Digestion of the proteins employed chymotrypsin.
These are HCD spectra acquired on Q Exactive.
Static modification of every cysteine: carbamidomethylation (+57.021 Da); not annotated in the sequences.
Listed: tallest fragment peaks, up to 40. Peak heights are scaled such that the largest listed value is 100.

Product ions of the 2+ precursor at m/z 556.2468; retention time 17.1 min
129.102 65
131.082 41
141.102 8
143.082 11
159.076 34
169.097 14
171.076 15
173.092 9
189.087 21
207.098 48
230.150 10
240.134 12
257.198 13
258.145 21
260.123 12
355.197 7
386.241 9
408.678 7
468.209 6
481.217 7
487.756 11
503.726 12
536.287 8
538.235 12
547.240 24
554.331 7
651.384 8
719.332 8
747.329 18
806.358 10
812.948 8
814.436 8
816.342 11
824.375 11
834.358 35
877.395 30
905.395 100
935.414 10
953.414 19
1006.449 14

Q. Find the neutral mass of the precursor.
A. The value is 1110.479 Da, the product of (m/z − 1.00728) and 2.

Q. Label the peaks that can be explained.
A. 131.082 -> a2 | 159.076 -> b2 | 173.092 -> internal AT | 189.087 -> y2-H2O | 207.098 -> y2 | 260.123 -> a3 | 408.678 -> b8-H2O 2+ | 468.209 -> y9-H2O 2+ | 503.726 -> b10 2+ | 547.240 -> prec-H2O 2+ | 719.332 -> y7-H2O | 747.329 -> b7 | 806.358 -> y8-H2O | 816.342 -> b8-H2O | 824.375 -> y8 | 834.358 -> b8 | 877.395 -> a9 | 905.395 -> b9 | 935.414 -> y9-H2O | 953.414 -> y9 | 1006.449 -> b10

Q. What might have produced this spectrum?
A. SAESRESSATS
Estimated probability: 99%

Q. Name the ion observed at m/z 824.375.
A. Assignment for m/z 824.375: y8, i.e. the last 8 residues (SRESSATS), charge 1+.